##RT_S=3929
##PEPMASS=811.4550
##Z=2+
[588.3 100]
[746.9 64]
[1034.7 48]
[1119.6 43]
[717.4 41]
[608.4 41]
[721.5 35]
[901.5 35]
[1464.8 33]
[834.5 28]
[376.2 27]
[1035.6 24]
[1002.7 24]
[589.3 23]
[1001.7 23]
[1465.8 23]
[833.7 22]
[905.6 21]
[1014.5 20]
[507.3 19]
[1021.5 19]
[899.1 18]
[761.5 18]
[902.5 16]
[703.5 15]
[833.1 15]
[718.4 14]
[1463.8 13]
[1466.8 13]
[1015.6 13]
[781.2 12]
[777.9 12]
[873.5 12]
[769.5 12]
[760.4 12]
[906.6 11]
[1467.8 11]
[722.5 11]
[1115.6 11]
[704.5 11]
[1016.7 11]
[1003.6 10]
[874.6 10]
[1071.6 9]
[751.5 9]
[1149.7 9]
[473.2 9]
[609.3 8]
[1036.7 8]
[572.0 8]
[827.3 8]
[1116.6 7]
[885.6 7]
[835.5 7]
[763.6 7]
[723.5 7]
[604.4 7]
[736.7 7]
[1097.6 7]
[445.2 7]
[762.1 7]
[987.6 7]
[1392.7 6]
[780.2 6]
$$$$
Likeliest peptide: [TMT6plex]-GWDEALLTMK[TMT6plex] [99%]
Mods: a TMT 6/10/11-plex tag on the N-terminus and a TMT 6/10/11-plex tag on K10
Chemical formula: C68[13C]8H122N14[15N]2O20S
Error: +0.2 ppm
Bonds covered: 8 of 9
Source protein: peptidylprolyl isomerase (PECAL_5P10750, A0A8J2SYW3)
Peak assignments: 376.2 -> y1; 445.2 -> a2; 473.2 -> b2; 507.3 -> y2; 588.3 -> b3; 589.3 -> b3+i; 608.4 -> y3; 609.3 -> y3+i; 703.5 -> y4-H2O; 717.4 -> b4; 718.4 -> b4+i; 721.5 -> y4; 722.5 -> y4+i; 834.5 -> y5; 835.5 -> y5+i; 901.5 -> b6; 902.5 -> b6+i; 905.6 -> y6; 906.6 -> y6+i; 1014.5 -> b7; 1015.6 -> b7+i; 1034.7 -> y7; 1035.6 -> y7+i; 1097.6 -> b8-H2O; 1115.6 -> b8; 1116.6 -> b8+i; 1149.7 -> y8

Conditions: Sample: Pelagomonas calceolata. The study examines how the marine pelagophyte Pelagomonas calceolata acclimates to combined iron and light limitation. Cultures grown at high or low light and iron replete, deplete, or iron-resupplied were sampled at day and night for TMT-labelled proteomics, pooled into five TMT 10-plex sets with internal reference channels and fractionated by high-pH chromatography. Sample conditions: strain: CCMP1756; material: cells; medium: Aquil synthetic seawater; mixed conditions: iron replete, deplete and resupply at high and low light, day and night, plus pooled reference; fraction: 3. Protease for the digest: trypsin. MS2 spectra: CID, acquired on LTQ Orbitrap Velos. Low-resolution MS/MS; allow 0.5 m/z on fragment masses.